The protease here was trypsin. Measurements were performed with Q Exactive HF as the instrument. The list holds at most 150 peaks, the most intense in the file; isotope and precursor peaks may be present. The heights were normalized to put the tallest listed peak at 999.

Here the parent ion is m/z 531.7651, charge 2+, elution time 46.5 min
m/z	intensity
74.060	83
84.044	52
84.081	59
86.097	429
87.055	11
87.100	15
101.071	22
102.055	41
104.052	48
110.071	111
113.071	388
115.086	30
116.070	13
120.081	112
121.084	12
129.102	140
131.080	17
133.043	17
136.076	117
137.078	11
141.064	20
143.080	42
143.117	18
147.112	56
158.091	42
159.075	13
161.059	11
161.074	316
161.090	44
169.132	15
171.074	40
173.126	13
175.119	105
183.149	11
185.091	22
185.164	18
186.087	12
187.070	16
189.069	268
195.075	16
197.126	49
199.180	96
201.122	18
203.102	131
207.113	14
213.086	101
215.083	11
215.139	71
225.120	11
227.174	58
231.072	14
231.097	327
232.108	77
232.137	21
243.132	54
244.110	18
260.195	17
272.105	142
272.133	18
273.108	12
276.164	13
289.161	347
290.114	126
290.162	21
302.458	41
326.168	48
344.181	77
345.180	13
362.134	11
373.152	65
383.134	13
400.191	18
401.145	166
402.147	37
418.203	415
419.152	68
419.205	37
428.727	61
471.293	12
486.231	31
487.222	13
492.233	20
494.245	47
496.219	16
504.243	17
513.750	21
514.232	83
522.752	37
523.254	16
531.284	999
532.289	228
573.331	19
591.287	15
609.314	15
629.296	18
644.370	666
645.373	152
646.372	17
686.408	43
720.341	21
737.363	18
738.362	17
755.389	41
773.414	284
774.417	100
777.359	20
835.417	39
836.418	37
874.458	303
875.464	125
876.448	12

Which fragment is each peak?
175.12 = y1 +R, 232.14 = y2 +G, 289.16 = y3 +G, 418.20 = y4 +E, 644.37 = y6 +II, 773.41 = y7 +E, 874.46 = y8 +T, 189.07 = b2 +GM, 290.11 = b3 +T, 158.09 = y1-NH3, 272.13 = y3-NH3, 400.19 = y4-H2O, 428.73 = y8-H2O++, 494.25 = y9-H2O++, 272.11 = b3-H2O, 401.15 = b4-H2O, 514.23 = b5-H2O, 161.07 = a2, 522.75 = parent-H2O++, 159.08 = int. EG-CO, 187.07 = int. EG, 199.18 = int. II-CO, 203.10 = int. TE-CO, 213.09 = int. TE-H2O, 215.14 = int. EI-CO, 227.17 = int. II, 231.10 = int. TE, 243.13 = int. EI, 326.17 = int. TEI-H2O, 344.18 = int. TEI, 362.13 = int. MTE, 74.06 = imm T, 84.04 = imm E-H2O, 86.10 = imm L/I, 102.06 = imm E, 104.05 = imm M, 87.10 = imm L/I isotope, 273.11 = b3-H2O isotope, 290.16 = y3 isotope, 402.15 = b4-H2O isotope, 419.21 = y4 isotope, 523.25 = parent-H2O++ isotope, 645.37 = y6 isotope, 646.37 = y6 2nd isotope, 774.42 = y7 isotope, 875.46 = y8 isotope

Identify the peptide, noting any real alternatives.
#1 GMTEIIEGGR: 99%

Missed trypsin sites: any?
None.

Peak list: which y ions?
y1, y2, y3, y4, y6, y7 and y8.

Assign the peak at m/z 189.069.
m/z 189.069 is b2: the first 2 residues (GM), charge 1+.